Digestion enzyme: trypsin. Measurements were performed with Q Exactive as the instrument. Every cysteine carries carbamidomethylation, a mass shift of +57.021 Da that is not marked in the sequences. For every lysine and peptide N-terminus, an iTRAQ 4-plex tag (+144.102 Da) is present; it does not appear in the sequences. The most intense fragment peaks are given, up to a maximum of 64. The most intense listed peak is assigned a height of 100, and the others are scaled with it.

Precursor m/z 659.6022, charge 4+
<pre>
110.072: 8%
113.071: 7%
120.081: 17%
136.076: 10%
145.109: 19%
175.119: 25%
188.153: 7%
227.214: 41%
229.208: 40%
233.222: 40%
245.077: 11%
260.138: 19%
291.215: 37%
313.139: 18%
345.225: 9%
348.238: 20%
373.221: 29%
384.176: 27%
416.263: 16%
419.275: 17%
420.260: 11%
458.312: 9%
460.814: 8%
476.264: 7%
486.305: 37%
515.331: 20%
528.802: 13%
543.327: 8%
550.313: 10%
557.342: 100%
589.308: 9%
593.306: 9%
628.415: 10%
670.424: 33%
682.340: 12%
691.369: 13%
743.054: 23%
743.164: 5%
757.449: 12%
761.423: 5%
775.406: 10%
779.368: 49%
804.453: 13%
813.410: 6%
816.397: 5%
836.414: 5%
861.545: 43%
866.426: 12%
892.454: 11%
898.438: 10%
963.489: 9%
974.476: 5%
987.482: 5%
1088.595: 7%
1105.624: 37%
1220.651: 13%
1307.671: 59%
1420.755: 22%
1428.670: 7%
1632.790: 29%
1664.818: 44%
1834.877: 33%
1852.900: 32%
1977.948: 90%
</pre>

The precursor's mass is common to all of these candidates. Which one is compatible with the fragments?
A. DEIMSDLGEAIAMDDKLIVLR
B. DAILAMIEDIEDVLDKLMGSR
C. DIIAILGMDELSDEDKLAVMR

Option: C; peptide: DIIAILGMDELSDEDKLAVMR. How many b and y ions does each candidate match? 2 for A, 3 for B and 16 for C.

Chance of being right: 0.99
Annotation: y1 175.119 | y4 476.264 | y6 861.545 | y8 1105.624 | y9 1220.651 | y10 1307.671 | y11 1420.755 | y12(2+) 775.406 | y13 1664.818 | y14(2+) 898.438 | y15 1852.900 | b1 260.138 | b2 373.221 | b3 486.305 | b4 557.342 | b5 670.424 | y8-NH3 1088.595 | y15-H2O 1834.877 | y16-H2O(2+) 974.476 | a2 345.225 | a3 458.312 | DE internal 245.077 | intact tag 145.109